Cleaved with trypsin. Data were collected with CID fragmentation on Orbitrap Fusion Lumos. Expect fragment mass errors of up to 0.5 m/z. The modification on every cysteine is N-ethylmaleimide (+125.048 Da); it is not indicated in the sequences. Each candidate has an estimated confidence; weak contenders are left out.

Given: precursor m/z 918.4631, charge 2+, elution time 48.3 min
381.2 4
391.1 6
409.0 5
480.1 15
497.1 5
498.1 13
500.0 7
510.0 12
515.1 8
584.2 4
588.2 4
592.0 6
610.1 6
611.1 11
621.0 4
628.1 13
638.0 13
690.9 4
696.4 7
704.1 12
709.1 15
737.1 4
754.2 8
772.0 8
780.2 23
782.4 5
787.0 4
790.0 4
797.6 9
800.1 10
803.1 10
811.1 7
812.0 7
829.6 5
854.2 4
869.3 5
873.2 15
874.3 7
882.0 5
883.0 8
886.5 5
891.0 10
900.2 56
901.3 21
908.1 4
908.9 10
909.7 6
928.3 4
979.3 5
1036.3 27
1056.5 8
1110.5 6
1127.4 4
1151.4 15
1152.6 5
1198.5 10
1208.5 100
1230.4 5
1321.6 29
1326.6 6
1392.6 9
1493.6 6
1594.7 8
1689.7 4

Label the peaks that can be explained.
381.2: y3+ | 497.1: b5-H2O+ | 498.1: b5-NH3+ | 510.0: y4+ | 515.1: b5+ | 610.1: b6-H2O+ | 611.1: b6-NH3+ | 621.0: y5-NH3+ | 628.1: b6+ | 638.0: y5+ | 709.1: y6+ | 780.2: y7+ | 782.4: b8-H2O+ | 797.6: y16++ | 800.1: b8+ | 854.2: y17++ | 900.2: a10+ | 908.1: y8+ | 928.3: b10+ | 979.3: y9+ | 1036.3: y10+ | 1056.5: b11+ | 1110.5: b12-NH3+ | 1127.4: b12+ | 1151.4: y11+ | 1152.6: y11+ M+1 | 1198.5: b13+ | 1208.5: y12+ | 1321.6: y13+ | 1326.6: b14+ | 1392.6: y14+ | 1493.6: y15+ | 1594.7: y16+

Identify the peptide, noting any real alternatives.
QITTAIGDGAQAAQEAYK (0.99)

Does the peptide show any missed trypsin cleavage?
Zero.

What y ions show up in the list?
y3, y4, y5, y6, y7, y8, y9, y10, y11, y12, y13, y14, y15, y16 and y17.

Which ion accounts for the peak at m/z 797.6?
mz=797.6; ion=y16++; description=the last 16 residues (TTAIGDGAQAAQEAYK), charge 2+

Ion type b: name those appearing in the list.
b5, b6, b8, b10, b11, b12, b13 and b14.